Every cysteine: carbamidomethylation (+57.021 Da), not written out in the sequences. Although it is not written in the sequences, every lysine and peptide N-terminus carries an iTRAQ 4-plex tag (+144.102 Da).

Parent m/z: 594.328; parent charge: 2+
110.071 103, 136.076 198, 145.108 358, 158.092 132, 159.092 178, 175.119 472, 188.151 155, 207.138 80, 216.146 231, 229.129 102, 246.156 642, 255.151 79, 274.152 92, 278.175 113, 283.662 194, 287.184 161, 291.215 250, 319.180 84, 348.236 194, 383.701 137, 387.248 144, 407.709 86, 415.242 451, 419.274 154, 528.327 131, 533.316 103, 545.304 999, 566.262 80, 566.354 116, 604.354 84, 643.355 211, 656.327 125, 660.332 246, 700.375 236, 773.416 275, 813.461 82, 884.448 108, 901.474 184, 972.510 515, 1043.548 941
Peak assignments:
  175.119 y1
  246.156 y2
  545.304 y5
  660.332 y6
  773.416 y7
  901.474 y8
  972.510 y9
  216.146 b1
  287.184 b2
  415.242 b3
  528.327 b4
  643.355 b5
  700.375 b6
  813.461 b7
  158.092 y1-NH3
  229.129 y2-NH3
  884.448 y8-NH3
  188.151 a1
  387.248 a3
  145.108 cleaved tag
Candidate: AAQLDGLEAR (confidence 0.99)
Molecular formula: C47[13C]3H86N15[15N]O17
Calculated mass: 1186.6428 Da
Taxon: Mus musculus

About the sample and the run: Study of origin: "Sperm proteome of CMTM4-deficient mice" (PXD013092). Organism(s): Mus musculus. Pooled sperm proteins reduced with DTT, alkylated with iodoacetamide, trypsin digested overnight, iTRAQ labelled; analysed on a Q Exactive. Recorded for this sample: material: sperm; itraq mix: Cmtm4 knockout and wild type. enzyme=trypsin. MS/MS acquired on Q Exactive.